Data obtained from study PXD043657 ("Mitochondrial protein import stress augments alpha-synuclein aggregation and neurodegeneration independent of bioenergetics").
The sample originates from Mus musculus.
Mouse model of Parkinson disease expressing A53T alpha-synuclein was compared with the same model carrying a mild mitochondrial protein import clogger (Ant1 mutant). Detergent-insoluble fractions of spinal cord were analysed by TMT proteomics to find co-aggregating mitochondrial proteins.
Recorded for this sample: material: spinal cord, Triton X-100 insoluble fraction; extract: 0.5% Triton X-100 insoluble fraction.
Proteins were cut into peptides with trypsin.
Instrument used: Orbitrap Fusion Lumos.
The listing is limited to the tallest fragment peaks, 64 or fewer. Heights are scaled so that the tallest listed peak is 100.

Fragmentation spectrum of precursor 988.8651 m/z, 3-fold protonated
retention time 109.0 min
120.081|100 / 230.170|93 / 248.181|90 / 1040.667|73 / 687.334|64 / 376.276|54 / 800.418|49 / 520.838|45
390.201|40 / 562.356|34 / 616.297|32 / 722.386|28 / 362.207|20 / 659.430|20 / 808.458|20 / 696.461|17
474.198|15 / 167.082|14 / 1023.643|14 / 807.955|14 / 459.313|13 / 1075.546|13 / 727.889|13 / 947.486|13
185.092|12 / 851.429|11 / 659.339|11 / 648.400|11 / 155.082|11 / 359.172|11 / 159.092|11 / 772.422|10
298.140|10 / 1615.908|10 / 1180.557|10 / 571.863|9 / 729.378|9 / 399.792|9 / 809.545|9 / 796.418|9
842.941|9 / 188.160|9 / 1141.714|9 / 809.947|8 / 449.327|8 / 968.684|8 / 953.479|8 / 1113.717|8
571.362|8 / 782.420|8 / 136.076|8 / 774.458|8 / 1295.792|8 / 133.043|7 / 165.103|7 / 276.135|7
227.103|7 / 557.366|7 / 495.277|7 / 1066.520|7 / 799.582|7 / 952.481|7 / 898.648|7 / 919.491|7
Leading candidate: [TMT6plex]-LRLTIVDTPGFGDAVNNTEC[Carbamidomethyl]WK[TMT6plex] (confidence 0.99)
Elemental formula: C126[13C]8H212N32[15N]2O39S
Calculated monoisotopic mass: 2963.5581 Da
Mass error: +5.2 ppm
Explained intensity: 51%
Neutral mass: 2963.573 Da
Order taken from the database: L1-D7, P9-G10, F11-D13, A14-V15
Assigned peaks: F immonium (120.08) | C(cam) immonium (133.04) | W immonium (159.09) | intact tag (230.17) | int PGFG (359.17) | y1+ (376.28) | int PGFGD (474.20) | b7++ (520.84) | y2+ (562.36) | b8++ (571.36) | b8++ isotope (571.86) | b10++ (648.40) | b4-NH3+ (696.46) | y3+ (722.39) | b13++ (807.96) | b13++ isotope (808.46) | b5-NH3+ (809.55) | y4+ (851.43) | y5+ (952.48) | b7-NH3+ (1023.64) | b7+ (1040.67) | y6+ (1066.52) | a8+ (1113.72) | b8+ (1141.71) | y7+ (1180.56) | b10+ (1295.79)